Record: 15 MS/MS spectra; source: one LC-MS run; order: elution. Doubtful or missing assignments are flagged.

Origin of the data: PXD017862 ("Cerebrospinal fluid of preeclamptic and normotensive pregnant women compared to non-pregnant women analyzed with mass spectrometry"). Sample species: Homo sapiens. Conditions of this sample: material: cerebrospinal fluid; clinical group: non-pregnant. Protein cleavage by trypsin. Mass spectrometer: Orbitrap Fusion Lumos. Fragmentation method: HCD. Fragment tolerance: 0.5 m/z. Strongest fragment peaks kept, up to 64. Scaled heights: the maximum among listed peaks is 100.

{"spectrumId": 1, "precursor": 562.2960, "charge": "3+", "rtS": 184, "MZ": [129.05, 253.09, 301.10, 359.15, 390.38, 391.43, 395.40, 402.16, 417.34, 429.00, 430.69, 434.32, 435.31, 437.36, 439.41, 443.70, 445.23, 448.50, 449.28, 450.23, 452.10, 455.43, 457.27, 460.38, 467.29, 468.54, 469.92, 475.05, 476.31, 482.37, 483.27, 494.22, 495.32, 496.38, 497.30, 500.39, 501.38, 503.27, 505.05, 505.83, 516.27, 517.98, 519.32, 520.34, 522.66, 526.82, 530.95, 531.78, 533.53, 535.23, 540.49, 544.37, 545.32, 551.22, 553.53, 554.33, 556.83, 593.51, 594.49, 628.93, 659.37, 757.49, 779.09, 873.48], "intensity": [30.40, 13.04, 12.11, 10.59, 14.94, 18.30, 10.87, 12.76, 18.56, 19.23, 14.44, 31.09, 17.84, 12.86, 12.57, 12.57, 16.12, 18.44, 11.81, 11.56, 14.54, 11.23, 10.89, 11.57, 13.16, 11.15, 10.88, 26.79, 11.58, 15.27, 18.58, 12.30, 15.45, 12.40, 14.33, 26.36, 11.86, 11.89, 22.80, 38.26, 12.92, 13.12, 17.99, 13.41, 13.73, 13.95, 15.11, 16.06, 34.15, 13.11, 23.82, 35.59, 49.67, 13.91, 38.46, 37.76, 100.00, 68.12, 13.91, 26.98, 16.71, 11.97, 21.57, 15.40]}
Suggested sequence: none found

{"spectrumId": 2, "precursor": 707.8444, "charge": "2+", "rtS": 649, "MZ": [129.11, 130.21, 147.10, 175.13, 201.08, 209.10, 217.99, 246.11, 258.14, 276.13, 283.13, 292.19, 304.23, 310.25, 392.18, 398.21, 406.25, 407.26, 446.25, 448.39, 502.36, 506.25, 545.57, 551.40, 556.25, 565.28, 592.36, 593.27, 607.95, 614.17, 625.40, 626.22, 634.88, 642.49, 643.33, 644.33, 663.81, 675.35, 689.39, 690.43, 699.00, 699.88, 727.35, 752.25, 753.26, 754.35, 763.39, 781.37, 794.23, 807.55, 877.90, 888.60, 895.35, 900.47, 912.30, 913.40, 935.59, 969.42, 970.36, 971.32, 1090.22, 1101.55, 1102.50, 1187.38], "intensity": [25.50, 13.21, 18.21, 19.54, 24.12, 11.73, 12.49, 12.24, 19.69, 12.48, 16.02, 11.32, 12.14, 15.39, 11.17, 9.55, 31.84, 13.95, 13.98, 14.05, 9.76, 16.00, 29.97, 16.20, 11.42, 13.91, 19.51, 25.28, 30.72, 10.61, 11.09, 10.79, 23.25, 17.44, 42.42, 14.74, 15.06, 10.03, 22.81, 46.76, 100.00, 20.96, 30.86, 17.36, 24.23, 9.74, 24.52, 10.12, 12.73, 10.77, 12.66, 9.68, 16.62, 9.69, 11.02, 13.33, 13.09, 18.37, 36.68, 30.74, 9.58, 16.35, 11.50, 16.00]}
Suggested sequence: EAISNHKETEEK
Match probability: 99%
Marked peaks:
mz,ion
129.11,y1-H2O+
147.10,y1+
201.08,b2+
258.14,y2-H2O+
276.13,y2+
506.25,y4+
551.40,y9++
607.95,y10++
643.33,y11++
699.00,p-H2O++
763.39,y6+
900.47,y7+
1101.55,y9+
1102.50,y9+ isotope

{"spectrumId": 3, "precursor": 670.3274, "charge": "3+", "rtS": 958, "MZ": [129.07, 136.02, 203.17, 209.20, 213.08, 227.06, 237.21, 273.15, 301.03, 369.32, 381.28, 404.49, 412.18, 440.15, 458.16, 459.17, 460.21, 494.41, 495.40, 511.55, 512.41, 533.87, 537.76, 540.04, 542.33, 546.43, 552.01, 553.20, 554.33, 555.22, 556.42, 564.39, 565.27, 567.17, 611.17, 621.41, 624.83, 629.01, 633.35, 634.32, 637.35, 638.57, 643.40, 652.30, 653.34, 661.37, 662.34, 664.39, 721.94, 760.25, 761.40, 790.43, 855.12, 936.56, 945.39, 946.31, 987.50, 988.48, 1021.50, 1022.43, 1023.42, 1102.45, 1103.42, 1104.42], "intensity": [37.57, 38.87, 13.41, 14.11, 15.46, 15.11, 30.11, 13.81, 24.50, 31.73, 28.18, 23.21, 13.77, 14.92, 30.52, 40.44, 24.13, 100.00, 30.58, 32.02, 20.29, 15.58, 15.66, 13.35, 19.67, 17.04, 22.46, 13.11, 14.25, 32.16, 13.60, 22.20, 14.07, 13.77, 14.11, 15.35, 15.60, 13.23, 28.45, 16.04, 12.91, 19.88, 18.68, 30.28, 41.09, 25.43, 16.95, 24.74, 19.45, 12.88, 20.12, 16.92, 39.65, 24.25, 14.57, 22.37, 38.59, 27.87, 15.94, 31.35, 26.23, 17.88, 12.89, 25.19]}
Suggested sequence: HYQ[+0.9840]HVAAVDPEKAQQMR
Match probability: 98%
Marked peaks:
mz,ion
136.02,immonium Y
273.15,a2+
301.03,b2+
369.32,b6++
381.28,y6++
412.18,b3-H2O+
494.41,y8++
511.55,b9++
567.17,b4+
624.83,b11++ or y16+++
633.35,y5+
721.94,y13++
761.40,y6+
790.43,y14++ or b7-H2O+
855.12,y15++
936.56,y16++
987.50,y8+
988.48,y8+ isotope
1022.43,b9+
1102.45,y9+
1103.42,y9+ isotope

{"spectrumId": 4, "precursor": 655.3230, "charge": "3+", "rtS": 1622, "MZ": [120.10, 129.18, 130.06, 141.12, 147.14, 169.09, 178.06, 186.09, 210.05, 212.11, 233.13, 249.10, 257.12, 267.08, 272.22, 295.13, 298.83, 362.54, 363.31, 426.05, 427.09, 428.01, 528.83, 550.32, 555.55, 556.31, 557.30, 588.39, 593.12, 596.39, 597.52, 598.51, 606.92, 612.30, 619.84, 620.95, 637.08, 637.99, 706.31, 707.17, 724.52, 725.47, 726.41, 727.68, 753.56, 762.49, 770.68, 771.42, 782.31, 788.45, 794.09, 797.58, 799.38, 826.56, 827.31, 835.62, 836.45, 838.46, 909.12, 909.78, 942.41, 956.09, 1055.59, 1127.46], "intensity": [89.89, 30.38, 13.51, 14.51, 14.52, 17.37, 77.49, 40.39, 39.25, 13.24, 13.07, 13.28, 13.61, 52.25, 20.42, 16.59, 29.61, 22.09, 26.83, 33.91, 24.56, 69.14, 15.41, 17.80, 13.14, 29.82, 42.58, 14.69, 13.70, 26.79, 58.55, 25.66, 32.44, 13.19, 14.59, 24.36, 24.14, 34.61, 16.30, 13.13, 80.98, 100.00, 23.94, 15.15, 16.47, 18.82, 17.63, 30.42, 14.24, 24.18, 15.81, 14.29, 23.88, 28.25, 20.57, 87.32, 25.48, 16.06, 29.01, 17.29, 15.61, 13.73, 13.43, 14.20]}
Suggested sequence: FFEECDPNKDKHITLK
Match probability: 45%
Marked peaks:
mz,ion
120.10,immonium F
129.18,y1-H2O+
147.14,y1+
267.08,a2+
295.13,b2+
428.01,y7++
557.30,y14+++
597.52,y10++
606.92,b15+++
706.31,y12++
835.62,y14++
909.12,y15++
909.78,b15++

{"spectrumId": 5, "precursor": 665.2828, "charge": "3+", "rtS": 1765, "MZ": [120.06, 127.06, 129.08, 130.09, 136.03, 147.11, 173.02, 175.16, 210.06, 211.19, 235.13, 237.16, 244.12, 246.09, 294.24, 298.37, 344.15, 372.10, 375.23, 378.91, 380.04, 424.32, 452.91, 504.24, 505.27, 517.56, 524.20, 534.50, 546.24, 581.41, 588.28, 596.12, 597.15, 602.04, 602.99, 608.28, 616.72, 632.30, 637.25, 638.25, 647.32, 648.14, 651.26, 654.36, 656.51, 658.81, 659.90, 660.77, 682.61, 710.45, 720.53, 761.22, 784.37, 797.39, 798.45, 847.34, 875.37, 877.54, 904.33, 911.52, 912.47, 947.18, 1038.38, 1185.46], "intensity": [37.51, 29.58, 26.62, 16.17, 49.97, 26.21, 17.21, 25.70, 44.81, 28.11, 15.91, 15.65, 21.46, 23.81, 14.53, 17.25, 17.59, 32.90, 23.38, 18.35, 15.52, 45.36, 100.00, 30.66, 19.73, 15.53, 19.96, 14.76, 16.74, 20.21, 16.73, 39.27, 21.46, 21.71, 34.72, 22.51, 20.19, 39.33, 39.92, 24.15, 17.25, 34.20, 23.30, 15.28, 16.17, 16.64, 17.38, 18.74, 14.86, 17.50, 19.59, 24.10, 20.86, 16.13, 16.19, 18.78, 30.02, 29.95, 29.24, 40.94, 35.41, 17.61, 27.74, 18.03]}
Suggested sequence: GDPEC[+57.0215]HLFYNEQQ[+0.9840]EAR
Match probability: 90%
Alternative assignments: GDPEC[+57.0215]HLFYNEQ[+0.9840]QEAR, probability 5%
Positional isomers that this scan does not fully resolve.
Marked peaks (top candidate):
mz,ion
120.06,immonium F
136.03,immonium Y
173.02,b2+
175.16,y1+
246.09,y2+
375.23,y3+
504.24,y4+
608.28,b10-H2O++ or y14+++
632.30,y5+
761.22,y6+
798.45,y12++
875.37,y7+
911.52,y14++
1038.38,y8+
1185.46,y9+

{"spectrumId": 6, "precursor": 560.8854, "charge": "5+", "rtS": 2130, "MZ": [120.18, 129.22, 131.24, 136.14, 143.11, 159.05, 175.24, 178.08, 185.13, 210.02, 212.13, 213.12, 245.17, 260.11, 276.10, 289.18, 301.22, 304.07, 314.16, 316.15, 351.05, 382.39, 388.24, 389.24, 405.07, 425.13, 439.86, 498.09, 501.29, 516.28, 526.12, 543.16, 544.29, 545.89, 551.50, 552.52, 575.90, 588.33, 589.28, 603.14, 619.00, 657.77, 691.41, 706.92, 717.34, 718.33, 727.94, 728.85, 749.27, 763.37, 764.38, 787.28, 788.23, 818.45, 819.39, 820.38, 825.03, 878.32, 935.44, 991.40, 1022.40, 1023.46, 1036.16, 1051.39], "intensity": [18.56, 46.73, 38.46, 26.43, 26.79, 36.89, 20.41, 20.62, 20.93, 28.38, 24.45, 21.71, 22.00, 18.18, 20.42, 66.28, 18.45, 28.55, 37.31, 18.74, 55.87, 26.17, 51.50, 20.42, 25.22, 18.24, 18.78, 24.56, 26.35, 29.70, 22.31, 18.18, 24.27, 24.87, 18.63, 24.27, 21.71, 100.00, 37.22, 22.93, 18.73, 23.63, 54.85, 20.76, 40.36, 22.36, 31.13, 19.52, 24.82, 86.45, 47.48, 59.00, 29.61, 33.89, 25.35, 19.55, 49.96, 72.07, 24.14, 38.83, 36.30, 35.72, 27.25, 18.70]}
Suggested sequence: ASGLLC[+57.0215]QPHSHSLVYVC[+57.0215]KPTFVGSR
Match probability: 99%
Marked peaks:
mz,ion
120.18,immonium F
131.24,a2+
136.14,immonium Y
159.05,b2+
175.24,y1+
245.17,y2-NH3+
301.22,y3-H2O+ or a4+
382.39,y7++
575.90,y10++
691.41,y18+++
706.92,y12++
763.37,y7+
764.38,y7+ isotope
787.28,y20+++
825.03,y21+++
1036.16,y18++
1051.39,y9+ or b10+

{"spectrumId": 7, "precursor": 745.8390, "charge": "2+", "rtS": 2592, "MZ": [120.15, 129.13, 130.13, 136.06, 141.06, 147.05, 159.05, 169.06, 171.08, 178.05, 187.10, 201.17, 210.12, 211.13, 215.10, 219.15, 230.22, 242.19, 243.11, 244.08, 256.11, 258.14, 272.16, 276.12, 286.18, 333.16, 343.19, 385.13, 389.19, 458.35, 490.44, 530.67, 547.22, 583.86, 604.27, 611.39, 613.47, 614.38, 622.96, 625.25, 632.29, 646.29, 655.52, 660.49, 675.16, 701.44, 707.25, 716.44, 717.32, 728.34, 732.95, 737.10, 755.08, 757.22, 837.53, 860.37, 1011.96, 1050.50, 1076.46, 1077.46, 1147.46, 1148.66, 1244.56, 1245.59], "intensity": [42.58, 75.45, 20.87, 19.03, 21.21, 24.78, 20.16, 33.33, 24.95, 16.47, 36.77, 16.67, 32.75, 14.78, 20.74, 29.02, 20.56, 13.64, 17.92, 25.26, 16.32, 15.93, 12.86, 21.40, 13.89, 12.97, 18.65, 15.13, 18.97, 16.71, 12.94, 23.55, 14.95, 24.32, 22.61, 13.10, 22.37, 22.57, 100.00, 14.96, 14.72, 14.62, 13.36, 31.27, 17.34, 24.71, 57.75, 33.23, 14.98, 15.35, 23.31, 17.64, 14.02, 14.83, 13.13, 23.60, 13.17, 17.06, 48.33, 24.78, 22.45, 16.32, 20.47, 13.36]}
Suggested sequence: DMPASEDLQDLQ[+0.9840]K
Match probability: 99%
Marked peaks:
mz,ion
129.13,y1-H2O+
147.05,y1+
219.15,a2+
258.14,y2-H2O+
276.12,y2+
389.19,y3+
622.96,y11++
632.29,y5+
860.37,y7+
1076.46,y9+
1077.46,y9+ isotope
1147.46,y10+
1148.66,y10+ isotope
1244.56,y11+
1245.59,y11+ isotope

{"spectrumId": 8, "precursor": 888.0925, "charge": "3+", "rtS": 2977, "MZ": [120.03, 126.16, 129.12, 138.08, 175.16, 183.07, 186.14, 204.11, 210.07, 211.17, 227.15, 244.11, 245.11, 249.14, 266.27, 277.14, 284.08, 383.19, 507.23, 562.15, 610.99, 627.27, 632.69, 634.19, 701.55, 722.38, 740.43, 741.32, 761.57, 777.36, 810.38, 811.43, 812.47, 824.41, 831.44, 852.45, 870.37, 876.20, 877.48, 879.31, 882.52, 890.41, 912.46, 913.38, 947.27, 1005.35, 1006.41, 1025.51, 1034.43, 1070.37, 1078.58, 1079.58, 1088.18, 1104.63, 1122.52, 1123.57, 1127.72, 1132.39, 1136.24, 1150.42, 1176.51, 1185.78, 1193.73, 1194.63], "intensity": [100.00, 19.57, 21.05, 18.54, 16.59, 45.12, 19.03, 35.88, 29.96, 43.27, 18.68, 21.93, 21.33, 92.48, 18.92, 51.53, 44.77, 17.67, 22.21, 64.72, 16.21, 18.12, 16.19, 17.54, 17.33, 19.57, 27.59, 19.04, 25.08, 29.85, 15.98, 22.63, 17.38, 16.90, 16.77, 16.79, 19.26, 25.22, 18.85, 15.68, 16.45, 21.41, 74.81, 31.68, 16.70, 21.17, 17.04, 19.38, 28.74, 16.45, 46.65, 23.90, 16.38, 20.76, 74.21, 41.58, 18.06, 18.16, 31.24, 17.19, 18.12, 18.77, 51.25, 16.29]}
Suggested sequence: FQ[+0.9840]DDPDGLHQLDGTPLTAEDIVHK
Match probability: 98%
Marked peaks:
mz,ion
120.03,immonium F
129.12,y1-H2O+
249.14,a2+
277.14,b2+
284.08,y2+
383.19,y3+
507.23,b4+
634.19,b11++
722.38,y6-H2O+
740.43,y6+
811.43,y7+
876.20,b16++
912.46,y8+
913.38,y8+ isotope
1025.51,y9+
1078.58,y20++
1104.63,y10-H2O+
1122.52,y10+
1123.57,y10+ isotope
1136.24,y21++
1193.73,y22++

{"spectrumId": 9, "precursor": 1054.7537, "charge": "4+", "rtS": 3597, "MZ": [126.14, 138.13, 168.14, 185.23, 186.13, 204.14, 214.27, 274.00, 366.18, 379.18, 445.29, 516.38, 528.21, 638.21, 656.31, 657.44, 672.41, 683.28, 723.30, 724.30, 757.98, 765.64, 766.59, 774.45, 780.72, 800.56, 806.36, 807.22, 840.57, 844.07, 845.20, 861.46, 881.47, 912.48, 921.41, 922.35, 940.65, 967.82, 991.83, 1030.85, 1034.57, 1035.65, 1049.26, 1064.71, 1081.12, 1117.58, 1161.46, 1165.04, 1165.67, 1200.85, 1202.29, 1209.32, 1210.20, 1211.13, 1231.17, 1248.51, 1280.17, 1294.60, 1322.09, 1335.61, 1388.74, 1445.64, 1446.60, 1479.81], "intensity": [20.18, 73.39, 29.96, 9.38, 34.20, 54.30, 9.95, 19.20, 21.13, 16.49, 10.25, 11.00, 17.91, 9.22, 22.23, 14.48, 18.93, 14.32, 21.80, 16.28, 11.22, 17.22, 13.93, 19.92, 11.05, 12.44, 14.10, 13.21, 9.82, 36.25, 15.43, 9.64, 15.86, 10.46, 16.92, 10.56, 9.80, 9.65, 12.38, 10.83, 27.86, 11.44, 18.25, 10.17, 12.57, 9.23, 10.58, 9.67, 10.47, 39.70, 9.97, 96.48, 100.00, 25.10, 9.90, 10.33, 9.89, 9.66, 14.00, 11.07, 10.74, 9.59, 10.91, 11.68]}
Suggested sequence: TPFVTHPGYDTGN[+0.9840]GIQLPGTSGQQPSVGQQMIFEEHGFR
Match probability: 85%
Marked peaks:
mz,ion
379.18,y3+
445.29,b4+
516.38,y4+
528.21,b5-H2O+
683.28,b6+
723.30,b14++
774.45,y6+
844.07,b16++ or y23+++
921.41,y7+
922.35,y7+ isotope
1034.57,y8+
1035.65,y8+ isotope
1165.67,y9+
1209.32,y22++
1280.17,b36+++
1388.74,b13+
1445.64,b14+

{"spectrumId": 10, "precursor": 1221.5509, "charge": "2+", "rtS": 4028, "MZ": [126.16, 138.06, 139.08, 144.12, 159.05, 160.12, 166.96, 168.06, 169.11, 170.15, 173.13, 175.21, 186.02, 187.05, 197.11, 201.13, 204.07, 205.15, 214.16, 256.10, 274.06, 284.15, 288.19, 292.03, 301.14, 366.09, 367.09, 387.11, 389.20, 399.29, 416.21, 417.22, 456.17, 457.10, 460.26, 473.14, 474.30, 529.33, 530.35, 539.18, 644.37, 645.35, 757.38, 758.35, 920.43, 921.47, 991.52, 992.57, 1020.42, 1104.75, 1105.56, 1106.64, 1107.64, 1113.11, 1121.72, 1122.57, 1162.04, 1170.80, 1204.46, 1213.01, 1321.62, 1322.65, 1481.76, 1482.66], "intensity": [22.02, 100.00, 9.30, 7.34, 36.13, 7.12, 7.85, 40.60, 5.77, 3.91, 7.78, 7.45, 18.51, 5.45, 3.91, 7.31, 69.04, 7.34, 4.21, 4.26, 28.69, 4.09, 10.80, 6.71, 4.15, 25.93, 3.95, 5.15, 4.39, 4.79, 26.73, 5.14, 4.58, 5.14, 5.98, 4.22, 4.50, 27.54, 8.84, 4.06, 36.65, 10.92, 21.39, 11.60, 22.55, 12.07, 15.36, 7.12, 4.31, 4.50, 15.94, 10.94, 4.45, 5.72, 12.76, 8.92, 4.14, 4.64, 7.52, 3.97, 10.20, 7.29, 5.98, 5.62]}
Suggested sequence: SLWN[+0.9840]GDTGEC[+57.0215]TDNAYIDIQLR
Match probability: 85%
Alternative assignments: SLWNGDTGEC[+57.0215]TDN[+0.9840]AYIDIQLR, probability 5%
Positional isomers that this scan does not fully resolve.
Marked peaks (top candidate):
mz,ion
159.05,immonium W
173.13,a2+
175.21,y1+
201.13,b2+
288.19,y2+
387.11,b3+
399.29,y3-NH3+
416.21,y3+
417.22,y3+ isotope
474.30,a4+
529.33,y4+
530.35,y4+ isotope
644.37,y5+
645.35,y5+ isotope
757.38,y6+
920.43,y7+
921.47,y7+ isotope
991.52,y8+
992.57,y8+ isotope
1105.56,y9+
1106.64,y9+ isotope
1121.72,y19++
1204.46,b11-H2O+
1321.62,y11+
1322.65,y11+ isotope
1481.76,y12+
1482.66,y12+ isotope

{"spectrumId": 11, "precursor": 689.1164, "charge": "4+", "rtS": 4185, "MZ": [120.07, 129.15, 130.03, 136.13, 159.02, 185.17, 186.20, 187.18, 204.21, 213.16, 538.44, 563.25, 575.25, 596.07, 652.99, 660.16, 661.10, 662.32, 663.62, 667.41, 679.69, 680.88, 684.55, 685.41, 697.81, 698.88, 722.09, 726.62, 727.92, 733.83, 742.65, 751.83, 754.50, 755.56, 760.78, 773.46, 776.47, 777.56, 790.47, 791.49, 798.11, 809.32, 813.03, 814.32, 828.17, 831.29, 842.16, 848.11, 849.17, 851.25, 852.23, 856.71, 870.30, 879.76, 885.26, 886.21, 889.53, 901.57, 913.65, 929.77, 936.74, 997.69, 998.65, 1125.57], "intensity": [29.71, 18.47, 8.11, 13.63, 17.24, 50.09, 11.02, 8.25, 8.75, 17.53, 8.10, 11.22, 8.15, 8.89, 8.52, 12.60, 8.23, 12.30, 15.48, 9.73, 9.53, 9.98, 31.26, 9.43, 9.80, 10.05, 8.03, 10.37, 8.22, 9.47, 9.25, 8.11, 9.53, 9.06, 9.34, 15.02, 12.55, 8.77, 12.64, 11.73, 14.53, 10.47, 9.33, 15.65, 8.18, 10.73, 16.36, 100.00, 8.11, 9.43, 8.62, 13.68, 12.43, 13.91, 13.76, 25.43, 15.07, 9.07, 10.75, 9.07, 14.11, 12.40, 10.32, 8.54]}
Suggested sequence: VLTGNPRLDLQEINN[+0.9840]WVQAQMKGK
Match probability: 40%
Alternative assignments: VLTGNPRLDLQ[+0.9840]EINNWVQAQMKGK, probability 20%; VLTGNPRLDLQEIN[+0.9840]NWVQAQMKGK, probability 15%; VLTGN[+0.9840]PRLDLQEINNWVQAQMKGK, probability 10%
Positional isomers that this scan does not fully resolve.
Marked peaks (top candidate):
mz,ion
129.15,y1-H2O+
159.02,immonium W
185.17,a2+
204.21,y2+
213.16,b2+
538.44,y9++
652.99,y11++
662.32,y6+
684.55,p-H2O++++
773.46,y7-NH3+ or b14-H2O++
790.47,y7+
814.32,y21+++
848.11,y22+++
889.53,y8+

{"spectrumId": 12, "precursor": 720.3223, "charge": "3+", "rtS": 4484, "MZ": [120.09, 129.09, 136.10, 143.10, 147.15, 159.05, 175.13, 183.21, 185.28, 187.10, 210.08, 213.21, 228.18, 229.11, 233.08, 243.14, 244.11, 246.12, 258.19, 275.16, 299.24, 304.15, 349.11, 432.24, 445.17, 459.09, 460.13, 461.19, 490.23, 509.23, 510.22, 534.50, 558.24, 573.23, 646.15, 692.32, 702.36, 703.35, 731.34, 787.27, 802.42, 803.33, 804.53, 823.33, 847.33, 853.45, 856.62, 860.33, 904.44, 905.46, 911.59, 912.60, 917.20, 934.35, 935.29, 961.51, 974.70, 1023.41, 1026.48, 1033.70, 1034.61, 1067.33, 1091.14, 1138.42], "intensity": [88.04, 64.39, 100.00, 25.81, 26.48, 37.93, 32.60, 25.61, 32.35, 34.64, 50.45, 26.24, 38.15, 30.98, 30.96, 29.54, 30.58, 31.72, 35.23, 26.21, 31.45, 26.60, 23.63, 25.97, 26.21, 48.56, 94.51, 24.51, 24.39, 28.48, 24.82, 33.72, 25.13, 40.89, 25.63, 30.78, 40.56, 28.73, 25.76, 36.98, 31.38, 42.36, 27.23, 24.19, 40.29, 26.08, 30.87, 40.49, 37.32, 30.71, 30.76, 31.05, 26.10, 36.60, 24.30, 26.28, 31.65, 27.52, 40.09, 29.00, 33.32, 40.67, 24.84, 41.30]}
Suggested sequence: AACAQLNDFLQEYGTQGCQV
Match probability: 90%
Marked peaks:
mz,ion
120.09,immonium F
136.10,immonium Y
143.10,b2+
246.12,y2+ or b3+
349.11,y3+
445.17,b5+
558.24,b6+
692.32,y7+
787.27,b8+
917.20,b9-NH3+
934.35,b9+
935.29,b9+ isotope

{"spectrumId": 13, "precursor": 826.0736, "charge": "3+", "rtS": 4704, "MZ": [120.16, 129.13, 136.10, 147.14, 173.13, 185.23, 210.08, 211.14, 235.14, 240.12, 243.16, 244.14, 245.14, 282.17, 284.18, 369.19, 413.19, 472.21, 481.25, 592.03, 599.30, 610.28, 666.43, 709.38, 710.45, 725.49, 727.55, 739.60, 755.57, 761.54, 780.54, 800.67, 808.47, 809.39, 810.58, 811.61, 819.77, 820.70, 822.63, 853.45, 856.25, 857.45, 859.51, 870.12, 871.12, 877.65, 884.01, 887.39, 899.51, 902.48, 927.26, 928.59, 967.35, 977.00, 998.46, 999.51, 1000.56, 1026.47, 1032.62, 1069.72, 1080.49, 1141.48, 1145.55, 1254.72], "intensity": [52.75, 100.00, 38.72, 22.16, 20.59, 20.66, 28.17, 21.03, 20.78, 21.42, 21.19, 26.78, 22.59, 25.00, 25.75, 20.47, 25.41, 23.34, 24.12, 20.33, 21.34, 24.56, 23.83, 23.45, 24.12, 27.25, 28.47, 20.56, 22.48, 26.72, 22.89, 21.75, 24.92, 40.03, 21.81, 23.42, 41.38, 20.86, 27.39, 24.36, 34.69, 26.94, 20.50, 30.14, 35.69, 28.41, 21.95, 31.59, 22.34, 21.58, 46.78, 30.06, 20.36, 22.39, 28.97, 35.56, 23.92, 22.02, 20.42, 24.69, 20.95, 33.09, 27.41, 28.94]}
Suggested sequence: no reliable match

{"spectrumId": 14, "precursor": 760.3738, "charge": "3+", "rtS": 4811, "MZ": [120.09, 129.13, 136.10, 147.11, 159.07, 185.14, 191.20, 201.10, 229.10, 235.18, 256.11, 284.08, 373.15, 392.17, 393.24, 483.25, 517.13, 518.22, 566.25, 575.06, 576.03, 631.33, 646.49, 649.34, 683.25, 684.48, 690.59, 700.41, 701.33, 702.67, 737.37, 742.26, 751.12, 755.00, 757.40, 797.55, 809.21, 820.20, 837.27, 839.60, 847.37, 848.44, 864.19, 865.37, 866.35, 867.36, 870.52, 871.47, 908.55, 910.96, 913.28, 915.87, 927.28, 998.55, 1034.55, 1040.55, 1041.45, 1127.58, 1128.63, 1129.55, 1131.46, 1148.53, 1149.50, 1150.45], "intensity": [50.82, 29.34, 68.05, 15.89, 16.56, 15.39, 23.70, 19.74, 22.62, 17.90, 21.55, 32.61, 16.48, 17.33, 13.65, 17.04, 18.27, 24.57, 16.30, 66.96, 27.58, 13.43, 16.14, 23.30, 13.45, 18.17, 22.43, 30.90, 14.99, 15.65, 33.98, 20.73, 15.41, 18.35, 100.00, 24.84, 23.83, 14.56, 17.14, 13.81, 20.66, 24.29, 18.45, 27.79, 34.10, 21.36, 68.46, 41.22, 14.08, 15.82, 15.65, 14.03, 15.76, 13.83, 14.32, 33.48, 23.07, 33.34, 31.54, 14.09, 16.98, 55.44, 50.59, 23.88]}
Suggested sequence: unidentified

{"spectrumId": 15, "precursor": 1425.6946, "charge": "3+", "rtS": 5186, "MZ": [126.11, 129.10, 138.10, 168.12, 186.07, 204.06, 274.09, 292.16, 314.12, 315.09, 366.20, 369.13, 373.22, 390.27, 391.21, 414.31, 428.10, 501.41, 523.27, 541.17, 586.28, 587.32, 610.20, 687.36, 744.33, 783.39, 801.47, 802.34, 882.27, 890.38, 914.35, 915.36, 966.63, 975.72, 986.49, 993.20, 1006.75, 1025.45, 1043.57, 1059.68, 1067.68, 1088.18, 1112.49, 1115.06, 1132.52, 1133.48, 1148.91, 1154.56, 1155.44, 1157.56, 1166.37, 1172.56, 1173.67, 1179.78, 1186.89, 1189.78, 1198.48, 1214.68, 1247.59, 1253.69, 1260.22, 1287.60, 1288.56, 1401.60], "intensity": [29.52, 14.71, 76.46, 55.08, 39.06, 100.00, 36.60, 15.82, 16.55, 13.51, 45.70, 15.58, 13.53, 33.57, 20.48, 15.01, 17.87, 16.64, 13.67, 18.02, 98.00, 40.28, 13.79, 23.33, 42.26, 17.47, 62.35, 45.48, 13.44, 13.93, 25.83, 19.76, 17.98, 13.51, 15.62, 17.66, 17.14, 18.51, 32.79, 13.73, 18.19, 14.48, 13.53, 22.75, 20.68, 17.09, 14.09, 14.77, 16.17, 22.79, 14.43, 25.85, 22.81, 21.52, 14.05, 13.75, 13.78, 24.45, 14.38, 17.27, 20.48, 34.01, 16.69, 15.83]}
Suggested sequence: QGQ[+0.9840]IIYNWQGAQSTQDEVAASAILTAQ[+0.9840]LDEELGGTPVQSR
Match probability: 15%
Alternative assignments: QGQ[+0.9840]IIYNWQGAQ[+0.9840]STQDEVAASAILTAQLDEELGGTPVQSR, probability 10%; QGQ[+0.9840]IIYNWQGAQSTQ[+0.9840]DEVAASAILTAQLDEELGGTPVQSR, probability 10%; QGQ[+0.9840]IIYNWQ[+0.9840]GAQSTQDEVAASAILTAQLDEELGGTPVQSR, probability 10%
Positional isomers that this scan does not fully resolve.
Marked peaks (top candidate):
mz,ion
168.12,b2-H2O+
186.07,b2+
390.27,y3+
428.10,b4+
523.27,b5-H2O+
541.17,b5+
586.28,y5+
587.32,y5+ isotope
687.36,y6+
744.33,y7+
783.39,y8-H2O+
801.47,y8+
914.35,y9+
986.49,b8-H2O+
1025.45,y10-H2O+
1043.57,y10+
1115.06,y22++
1132.52,b9+
1133.48,b9+ isotope
1154.56,y11-H2O+
1172.56,y11+
1173.67,y11+ isotope
1287.60,y12+
1288.56,y12+ isotope